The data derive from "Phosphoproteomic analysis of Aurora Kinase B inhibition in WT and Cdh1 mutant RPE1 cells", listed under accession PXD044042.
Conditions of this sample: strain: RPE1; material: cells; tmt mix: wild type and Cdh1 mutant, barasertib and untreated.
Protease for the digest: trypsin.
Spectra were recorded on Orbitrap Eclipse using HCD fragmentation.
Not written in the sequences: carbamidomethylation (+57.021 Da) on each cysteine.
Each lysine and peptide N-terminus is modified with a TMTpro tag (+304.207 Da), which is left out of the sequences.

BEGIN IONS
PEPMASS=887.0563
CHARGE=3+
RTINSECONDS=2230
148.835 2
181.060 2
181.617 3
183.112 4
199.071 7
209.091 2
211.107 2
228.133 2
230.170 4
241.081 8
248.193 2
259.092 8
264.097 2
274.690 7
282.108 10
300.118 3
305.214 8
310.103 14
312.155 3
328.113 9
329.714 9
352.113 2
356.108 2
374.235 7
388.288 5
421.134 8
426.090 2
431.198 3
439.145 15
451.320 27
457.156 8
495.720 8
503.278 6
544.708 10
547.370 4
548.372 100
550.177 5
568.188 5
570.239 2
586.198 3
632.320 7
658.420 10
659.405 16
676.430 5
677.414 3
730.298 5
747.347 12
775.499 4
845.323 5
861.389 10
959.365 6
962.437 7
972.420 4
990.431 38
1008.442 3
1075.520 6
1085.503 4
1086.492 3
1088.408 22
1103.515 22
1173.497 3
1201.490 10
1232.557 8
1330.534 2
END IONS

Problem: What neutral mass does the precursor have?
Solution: Mass (neutral) 2658.147 Da, computed as (m/z − 1.00728) × 3.

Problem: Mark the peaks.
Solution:
y1 +K: 451.32
y2 +P: 548.37
y2++: 274.69
y3 +Q: 676.43
y4 +V: 775.50
b3 +S[Phospho]EE: 730.30
b4 +D: 845.32
b5 +N: 959.37
b6 +E: 1088.41
b7 +I: 1201.49
b8 +E: 1330.53
y3-H2O: 658.42
y3-NH3: 659.41
b2-H3PO4: 503.28
b3-H3PO4: 632.32
b4-H3PO4: 747.35
b5-H3PO4: 861.39
b6-H3PO4: 990.43
b7-H3PO4: 1103.52
b8-H3PO4: 1232.56
a7: 1173.50
internal-VQ: 228.13
internal-EE-H2O: 241.08
internal-EE: 259.09
internal-ES[Phospho]E: 426.09
intact tag: 305.21

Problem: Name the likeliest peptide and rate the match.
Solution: S[Phospho]EEDNEIES[Phospho]EEEVQPK
Posterior probability: 99%

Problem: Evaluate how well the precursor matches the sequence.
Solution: Against the calculated m/z of 887.0567, the error is -0.5 ppm.

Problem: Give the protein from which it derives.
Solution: DNA mismatch repair protein Msh6 (MSH6, P52701), residues 219 to 234.

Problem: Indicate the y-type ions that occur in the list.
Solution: y1, y2, y3 and y4.